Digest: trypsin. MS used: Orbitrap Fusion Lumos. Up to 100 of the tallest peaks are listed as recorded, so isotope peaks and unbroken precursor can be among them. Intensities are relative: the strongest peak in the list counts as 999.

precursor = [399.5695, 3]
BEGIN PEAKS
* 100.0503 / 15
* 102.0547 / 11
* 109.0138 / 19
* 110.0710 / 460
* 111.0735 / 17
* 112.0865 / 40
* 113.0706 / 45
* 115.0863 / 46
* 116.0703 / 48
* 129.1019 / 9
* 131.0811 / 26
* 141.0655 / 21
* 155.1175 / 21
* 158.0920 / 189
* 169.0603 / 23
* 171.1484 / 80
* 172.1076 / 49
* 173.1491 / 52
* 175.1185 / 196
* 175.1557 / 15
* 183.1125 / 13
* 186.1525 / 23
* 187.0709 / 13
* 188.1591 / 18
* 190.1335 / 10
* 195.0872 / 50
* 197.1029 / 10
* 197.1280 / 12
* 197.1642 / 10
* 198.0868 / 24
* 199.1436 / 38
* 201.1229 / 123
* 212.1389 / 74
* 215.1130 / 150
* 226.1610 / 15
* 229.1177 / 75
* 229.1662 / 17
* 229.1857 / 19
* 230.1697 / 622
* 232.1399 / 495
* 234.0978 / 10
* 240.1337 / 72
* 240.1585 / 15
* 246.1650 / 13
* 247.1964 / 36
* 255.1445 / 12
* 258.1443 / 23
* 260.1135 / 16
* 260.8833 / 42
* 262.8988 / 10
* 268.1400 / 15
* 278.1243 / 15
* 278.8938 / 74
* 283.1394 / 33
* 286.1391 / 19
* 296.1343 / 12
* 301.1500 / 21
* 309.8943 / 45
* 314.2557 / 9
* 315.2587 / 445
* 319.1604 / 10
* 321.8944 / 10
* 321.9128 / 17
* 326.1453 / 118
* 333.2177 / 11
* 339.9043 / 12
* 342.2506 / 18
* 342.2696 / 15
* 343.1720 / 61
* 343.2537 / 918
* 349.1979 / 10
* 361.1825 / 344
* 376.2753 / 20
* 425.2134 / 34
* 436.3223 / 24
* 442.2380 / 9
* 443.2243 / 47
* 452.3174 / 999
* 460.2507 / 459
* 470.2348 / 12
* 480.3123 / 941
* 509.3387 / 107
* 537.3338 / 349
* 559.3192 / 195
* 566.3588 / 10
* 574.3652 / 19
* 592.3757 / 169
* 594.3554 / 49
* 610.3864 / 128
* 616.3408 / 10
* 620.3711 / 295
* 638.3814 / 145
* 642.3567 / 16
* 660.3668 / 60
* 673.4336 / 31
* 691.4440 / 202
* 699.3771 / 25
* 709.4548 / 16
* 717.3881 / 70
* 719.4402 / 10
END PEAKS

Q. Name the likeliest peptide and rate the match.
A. [TMT6plex]-LHGTVVEGR (confidence 99%)

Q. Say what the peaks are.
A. a2 = 452.3174, b2 = 480.3123, b1 = 343.2537, cleaved tag = 230.1697, y2 = 232.1399, immonium H = 110.0710, y4 = 460.2507, a1 = 315.2587, b3 = 537.3338, y3 = 361.1825, b4-H2O = 620.3711, y1 = 175.1185, y5 = 559.3192, y1-NH3 = 158.0920, y2-NH3 = 215.1130, b4 = 638.3814, a4 = 610.3864, internal TV = 201.1229, a3 = 509.3387, internal VV-CO = 171.1484, internal VE = 229.1177, internal GTV-H2O = 240.1337, y7 = 717.3881, y3-H2O = 343.1720, y6 = 660.3668, internal HG = 195.0872, y4-NH3 = 443.2243, immonium R-NH3 = 112.0865, internal VV = 199.1436, y7-H2O = 699.3771, internal GTV = 258.1443, internal EG-H2O = 169.0603, internal VEG = 286.1391, immonium H isotope = 111.0735, y6-H2O = 642.3567, internal HGT-H2O = 278.1243, internal EG = 187.0709, internal TV-H2O = 183.1125, internal HGT = 296.1343, immonium E = 102.0547, b5-H2O = 719.4402, y4-H2O = 442.2380

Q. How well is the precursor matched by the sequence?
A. The m/z should be 399.5698 in theory, so the error is -0.8 ppm.

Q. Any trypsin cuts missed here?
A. Missed cleavages: none.